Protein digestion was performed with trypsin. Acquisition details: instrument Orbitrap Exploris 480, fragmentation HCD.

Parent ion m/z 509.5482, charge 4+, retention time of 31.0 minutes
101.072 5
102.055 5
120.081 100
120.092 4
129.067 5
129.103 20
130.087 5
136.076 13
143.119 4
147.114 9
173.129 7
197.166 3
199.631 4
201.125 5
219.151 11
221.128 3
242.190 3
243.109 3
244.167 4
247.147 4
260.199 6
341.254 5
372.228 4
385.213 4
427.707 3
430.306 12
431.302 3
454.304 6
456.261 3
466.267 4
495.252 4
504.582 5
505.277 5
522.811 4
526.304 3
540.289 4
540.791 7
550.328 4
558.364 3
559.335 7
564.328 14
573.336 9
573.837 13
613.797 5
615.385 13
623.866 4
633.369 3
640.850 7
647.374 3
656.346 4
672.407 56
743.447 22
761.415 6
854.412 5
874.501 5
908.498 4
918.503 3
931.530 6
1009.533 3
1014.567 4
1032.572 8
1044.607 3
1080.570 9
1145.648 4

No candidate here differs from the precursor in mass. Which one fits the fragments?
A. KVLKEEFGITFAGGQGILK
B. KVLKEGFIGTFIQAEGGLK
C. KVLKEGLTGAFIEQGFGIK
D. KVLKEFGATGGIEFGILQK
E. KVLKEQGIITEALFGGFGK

Option A.

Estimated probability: 99%
Fragment assignments:
m/z 101.072: immonium Q
m/z 102.055: immonium E
m/z 120.081: immonium F
m/z 129.067: internal AG
m/z 129.103: y1-H2O
m/z 130.087: y1-NH3
m/z 147.114: y1
m/z 243.109: internal GGQ
m/z 260.199: y2
m/z 341.254: b3
m/z 372.228: y8^2+
m/z 430.306: y4
m/z 466.267: b8^2+
m/z 522.811: b9^2+
m/z 558.364: y5
m/z 564.328: b10-H2O^2+
m/z 573.336: b10^2+
m/z 615.385: y6
m/z 672.407: y7
m/z 743.447: y8
m/z 874.501: b7
m/z 931.530: b8
m/z 1044.607: b9
m/z 1145.648: b10